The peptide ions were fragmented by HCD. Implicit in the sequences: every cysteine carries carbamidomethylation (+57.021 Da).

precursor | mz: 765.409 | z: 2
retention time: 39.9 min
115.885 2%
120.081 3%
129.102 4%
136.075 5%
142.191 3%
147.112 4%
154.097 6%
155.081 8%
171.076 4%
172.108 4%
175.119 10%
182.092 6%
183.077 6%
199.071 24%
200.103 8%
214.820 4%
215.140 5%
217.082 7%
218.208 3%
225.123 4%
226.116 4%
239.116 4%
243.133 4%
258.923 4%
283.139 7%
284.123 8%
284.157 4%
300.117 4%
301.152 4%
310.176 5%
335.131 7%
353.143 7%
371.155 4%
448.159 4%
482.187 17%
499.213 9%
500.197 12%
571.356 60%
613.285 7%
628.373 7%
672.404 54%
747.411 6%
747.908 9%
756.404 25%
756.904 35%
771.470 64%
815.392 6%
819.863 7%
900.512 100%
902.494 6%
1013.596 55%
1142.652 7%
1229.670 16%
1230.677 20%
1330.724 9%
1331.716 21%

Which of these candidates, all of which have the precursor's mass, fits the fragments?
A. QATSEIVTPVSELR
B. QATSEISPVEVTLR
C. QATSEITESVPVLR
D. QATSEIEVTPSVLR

D, namely QATSEIEVTPSVLR.

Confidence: firm
Ions assigned: 172.108 -> a2, 175.119 -> y1, 182.092 -> b2-18, 183.077 -> b2-17, 199.071 -> int(SE-18), 200.103 -> b2, 215.140 -> int(EI-28), 217.082 -> int(SE), 225.123 -> int(EI-18), 243.133 -> int(EI), 283.139 -> b3-18, 284.123 -> b3-17, 301.152 -> b3, 371.155 -> b4-17, 499.213 -> b5-18, 500.197 -> b5-17, 571.356 -> y5, 613.285 -> b6-17, 672.404 -> y6, 756.404 -> precursor-18^2+, 756.904 -> precursor-17^2+, 771.470 -> y7, 900.512 -> y8, 1013.596 -> y9, 1142.652 -> y10, 1229.670 -> y11, 1230.677 -> y11 13C, 1330.724 -> y12